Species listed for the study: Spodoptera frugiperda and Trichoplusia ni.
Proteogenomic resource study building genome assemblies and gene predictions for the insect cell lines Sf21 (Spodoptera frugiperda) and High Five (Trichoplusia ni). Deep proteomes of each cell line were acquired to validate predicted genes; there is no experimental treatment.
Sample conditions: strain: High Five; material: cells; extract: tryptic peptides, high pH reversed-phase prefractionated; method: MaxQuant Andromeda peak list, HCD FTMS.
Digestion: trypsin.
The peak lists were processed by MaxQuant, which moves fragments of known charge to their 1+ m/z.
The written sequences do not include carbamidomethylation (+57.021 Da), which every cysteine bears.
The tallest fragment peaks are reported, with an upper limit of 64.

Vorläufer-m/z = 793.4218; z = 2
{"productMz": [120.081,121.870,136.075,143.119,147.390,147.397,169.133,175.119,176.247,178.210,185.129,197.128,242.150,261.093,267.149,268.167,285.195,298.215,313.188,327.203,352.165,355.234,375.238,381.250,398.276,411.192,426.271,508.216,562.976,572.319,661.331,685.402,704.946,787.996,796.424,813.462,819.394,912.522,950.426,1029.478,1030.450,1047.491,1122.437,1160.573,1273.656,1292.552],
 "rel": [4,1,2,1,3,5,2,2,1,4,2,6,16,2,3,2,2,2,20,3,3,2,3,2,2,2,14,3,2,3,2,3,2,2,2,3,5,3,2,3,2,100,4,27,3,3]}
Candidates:
1) AAVAILPMGTGNDLSR (prob. 0.99)
Modifications: none
Elemental formula: C67H116N20O22S
Intensity explained: 73%
Bond coverage: 9 of 15
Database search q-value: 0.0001
Peak labels: y1 (175.12), int(AI) (185.13), b3 (242.15), a4 (285.20), int(AIL) (298.22), b4 (313.19), int(AVAI) (355.23), y3 (375.24), a5 (398.28), b5 (426.27), y6 (661.33), y8 (819.39), y9 (950.43), y10-H2O (1029.48), y10 (1047.49), y11 (1160.57), y12 (1273.66)